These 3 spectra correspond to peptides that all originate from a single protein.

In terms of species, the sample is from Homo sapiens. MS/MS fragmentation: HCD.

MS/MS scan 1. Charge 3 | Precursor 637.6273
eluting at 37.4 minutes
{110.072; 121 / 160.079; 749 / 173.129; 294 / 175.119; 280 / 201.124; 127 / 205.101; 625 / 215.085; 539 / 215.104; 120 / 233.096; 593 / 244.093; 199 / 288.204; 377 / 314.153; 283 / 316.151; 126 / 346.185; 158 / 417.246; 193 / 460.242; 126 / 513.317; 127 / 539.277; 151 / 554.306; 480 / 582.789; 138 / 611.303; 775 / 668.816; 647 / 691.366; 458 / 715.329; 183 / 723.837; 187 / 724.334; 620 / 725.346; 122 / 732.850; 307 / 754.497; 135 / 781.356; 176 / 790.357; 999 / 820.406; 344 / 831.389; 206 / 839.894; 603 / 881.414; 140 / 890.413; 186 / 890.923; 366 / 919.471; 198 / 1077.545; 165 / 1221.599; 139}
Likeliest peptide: MTVDQDGSGTVEHHELR - confident
Identified fragments: 110.072 -> imm H, 173.129 -> internal TV-CO, 175.119 -> y1, 201.124 -> internal TV, 205.101 -> a2, 215.085 -> b2-H2O, 215.104 -> internal VD, 233.096 -> b2, 244.093 -> internal DQ, 288.204 -> y2, 314.153 -> b3-H2O, 316.151 -> internal TVD, 346.185 -> y5^2, 417.246 -> y3, 460.242 -> y7^2, 539.277 -> y9^2, 554.306 -> y4, 582.789 -> y10^2, 611.303 -> y11^2, 668.816 -> y12^2, 691.366 -> y5, 723.837 -> y13-H2O^2, 724.334 -> y13-NH3^2, 732.850 -> y13^2, 781.356 -> y14-H2O^2, 790.357 -> y14^2, 820.406 -> y6, 831.389 -> y15-NH3^2, 839.894 -> y15^2, 881.414 -> y16-H2O^2, 890.413 -> y16^2, 890.923 -> y16^2 isotope, 919.471 -> y7, 1077.545 -> y9, 1221.599 -> y11

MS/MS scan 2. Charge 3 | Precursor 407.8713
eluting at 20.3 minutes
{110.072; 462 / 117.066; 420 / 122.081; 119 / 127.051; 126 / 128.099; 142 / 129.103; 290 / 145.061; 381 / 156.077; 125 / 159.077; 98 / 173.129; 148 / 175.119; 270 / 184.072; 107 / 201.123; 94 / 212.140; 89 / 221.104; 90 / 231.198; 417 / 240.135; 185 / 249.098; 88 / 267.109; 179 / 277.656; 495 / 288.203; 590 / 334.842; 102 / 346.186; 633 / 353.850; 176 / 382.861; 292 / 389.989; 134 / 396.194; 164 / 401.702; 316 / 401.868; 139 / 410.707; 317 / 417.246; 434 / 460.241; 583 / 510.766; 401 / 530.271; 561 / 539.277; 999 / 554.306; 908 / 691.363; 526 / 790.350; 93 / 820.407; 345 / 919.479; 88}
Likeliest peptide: GSGTVEHHELR - confident
Identified fragments: 110.072 -> imm H, 117.066 -> a2, 127.051 -> b2-H2O, 145.061 -> b2, 159.077 -> internal GT, 173.129 -> internal TV-CO, 175.119 -> y1, 184.072 -> b3-H2O, 201.123 -> internal TV, 249.098 -> internal EH-H2O, 267.109 -> internal EH, 277.656 -> y4^2, 288.203 -> y2, 346.186 -> y5^2, 401.702 -> y6-H2O^2, 401.868 -> precursor-H2O^3, 410.707 -> y6^2, 417.246 -> y3, 460.241 -> y7^2, 510.766 -> y8^2, 530.271 -> y9-H2O^2, 539.277 -> y9^2, 554.306 -> y4, 691.363 -> y5, 820.407 -> y6, 919.479 -> y7

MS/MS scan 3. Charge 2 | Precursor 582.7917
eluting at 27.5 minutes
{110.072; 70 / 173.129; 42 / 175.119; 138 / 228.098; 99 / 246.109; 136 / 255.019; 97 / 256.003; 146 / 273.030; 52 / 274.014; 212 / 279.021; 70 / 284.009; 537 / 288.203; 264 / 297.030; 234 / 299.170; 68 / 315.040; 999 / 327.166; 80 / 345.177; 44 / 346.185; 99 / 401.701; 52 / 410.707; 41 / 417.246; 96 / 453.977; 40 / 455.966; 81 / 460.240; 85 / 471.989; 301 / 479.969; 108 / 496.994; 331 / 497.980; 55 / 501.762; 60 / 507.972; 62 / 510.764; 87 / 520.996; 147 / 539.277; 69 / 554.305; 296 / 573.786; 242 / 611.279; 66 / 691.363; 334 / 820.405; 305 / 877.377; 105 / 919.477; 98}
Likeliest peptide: SGTVEHHELR - confident
Identified fragments: 110.072 -> imm H, 175.119 -> y1, 228.098 -> b3-H2O, 246.109 -> b3, 288.203 -> y2, 327.166 -> b4-H2O, 345.177 -> b4, 346.185 -> y5^2, 401.701 -> y6-H2O^2, 410.707 -> y6^2, 417.246 -> y3, 460.240 -> y7^2, 501.762 -> y8-H2O^2, 510.764 -> y8^2, 539.277 -> y9^2, 554.305 -> y4, 573.786 -> precursor-H2O^2, 611.279 -> b6, 691.363 -> y5, 820.405 -> y6, 877.377 -> b8, 919.477 -> y7

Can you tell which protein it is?
Grancalcin (GCA, P28676).

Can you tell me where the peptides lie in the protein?
MTVDQDGSGTVEHHELR (129-145), GSGTVEHHELR (135-145), SGTVEHHELR (136-145).

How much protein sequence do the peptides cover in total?
They account for 17 of the protein's 217 residues (8%).